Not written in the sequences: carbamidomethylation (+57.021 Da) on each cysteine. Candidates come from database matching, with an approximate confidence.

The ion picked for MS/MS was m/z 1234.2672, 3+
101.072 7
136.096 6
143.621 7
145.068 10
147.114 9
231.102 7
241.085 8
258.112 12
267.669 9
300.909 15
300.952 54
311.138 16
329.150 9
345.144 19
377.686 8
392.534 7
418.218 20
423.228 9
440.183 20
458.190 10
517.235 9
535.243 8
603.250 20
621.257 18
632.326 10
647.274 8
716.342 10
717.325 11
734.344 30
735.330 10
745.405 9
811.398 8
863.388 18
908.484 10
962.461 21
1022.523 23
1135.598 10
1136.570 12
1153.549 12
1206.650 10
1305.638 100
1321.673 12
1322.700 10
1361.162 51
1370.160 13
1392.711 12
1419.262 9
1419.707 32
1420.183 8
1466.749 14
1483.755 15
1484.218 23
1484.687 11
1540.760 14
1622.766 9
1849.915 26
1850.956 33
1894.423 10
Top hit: EAQEYLEVQ[Deamidated]PEINLEDFADTLVEESKQEEFK
Reliability: 0.85
Alternatives: EAQEYLEVQPEIN[Deamidated]LEDFADTLVEESKQEEFK (confidence 0.05)
Localization is not certain.
Molecular formula: C163H246N36O62
Calculated monoisotopic mass: 3699.7203 Da
Precursor error: +16.1 ppm
Bonds covered: 11 of 30
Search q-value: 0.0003
From protein: 37-kD nucleoid-associated bacterial protein (CKN69_10970, A0A7Z8CZE5)
Residues: 237-267
Organism: Carnobacterium divergens
Measured neutral mass: 3699.780 Da
Fragment matches, taking the likeliest candidate: y22++ (1305.638), y23-H2O++ (1361.162), y24++ (1419.707), b6 (734.344), y25++ (1484.218), b8 (962.461), b4-H2O (440.183), b5-H2O (603.250), b7 (863.388), b5 (621.257), b3-H2O (311.138), y12 (1466.749), y26++ (1540.760), y23++ (1370.160), y9 (1153.549), int. QE (258.112), b4 (458.190), y1 (147.114), b3 (329.150), y3 (423.228), y4-NH3 (535.243), Imm-Q (101.072)

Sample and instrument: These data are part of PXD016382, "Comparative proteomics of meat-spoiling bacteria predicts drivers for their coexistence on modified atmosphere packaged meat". Sample details: material: bacterial cells; medium: meat simulation medium; time: exponential growth phase. The peptides result from digestion with trypsin. The fragmentation method was HCD, and the measurements were made on Q Exactive HF-X.